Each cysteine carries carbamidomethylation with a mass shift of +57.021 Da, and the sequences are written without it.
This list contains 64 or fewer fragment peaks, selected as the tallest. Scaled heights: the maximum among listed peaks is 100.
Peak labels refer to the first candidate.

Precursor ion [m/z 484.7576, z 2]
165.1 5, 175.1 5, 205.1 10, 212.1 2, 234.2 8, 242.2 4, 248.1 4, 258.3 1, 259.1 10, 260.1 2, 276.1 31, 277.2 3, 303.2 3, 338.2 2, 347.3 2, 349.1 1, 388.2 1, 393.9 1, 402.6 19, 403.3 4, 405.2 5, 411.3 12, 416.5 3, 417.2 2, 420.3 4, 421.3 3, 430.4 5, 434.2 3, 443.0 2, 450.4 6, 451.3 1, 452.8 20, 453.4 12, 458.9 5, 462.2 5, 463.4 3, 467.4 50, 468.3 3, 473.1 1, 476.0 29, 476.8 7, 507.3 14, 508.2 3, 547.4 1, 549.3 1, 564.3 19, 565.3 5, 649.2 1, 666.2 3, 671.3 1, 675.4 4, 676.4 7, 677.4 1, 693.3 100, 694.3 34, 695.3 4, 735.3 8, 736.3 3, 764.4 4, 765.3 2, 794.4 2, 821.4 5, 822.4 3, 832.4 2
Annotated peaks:
| m/z | ion |
|---|---|
| 175.1 | y1 +R |
| 303.2 | y2 +K |
| 450.4 | y3 +F |
| 564.3 | y4 +N |
| 693.3 | y5 +E |
| 347.3 | y5++ |
| 821.4 | y6 +Q |
| 411.3 | y6++ |
| 276.1 | b2 +FQ |
| 405.2 | b3 +E |
| 666.2 | b5 +NF |
| 794.4 | b6 +K |
| 675.4 | y5-H2O |
| 676.4 | y5-NH3 |
| 259.1 | b2-NH3 |
| 248.1 | a2 |
| 476.0 | parent-H2O++ |
| 451.3 | y3 isotope |
| 565.3 | y4 isotope |
| 677.4 | y5-NH3 isotope |
| 694.3 | y5 isotope |
| 822.4 | y6 isotope |
Best hit: FQENFKR (very strong, 99%)
Mods: none
Matched intensity: 55%
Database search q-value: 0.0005
Measured neutral mass: 967.501 Da

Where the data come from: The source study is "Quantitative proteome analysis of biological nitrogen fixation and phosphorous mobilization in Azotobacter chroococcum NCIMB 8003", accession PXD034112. Sample details: organism: Azotobacter chroococcum; strain: NCIMB 8003; material: cells. Proteolysis was carried out with trypsin. Fragmentation: CID; instrument: Orbitrap Fusion. Expect fragment mass errors of up to 0.5 m/z.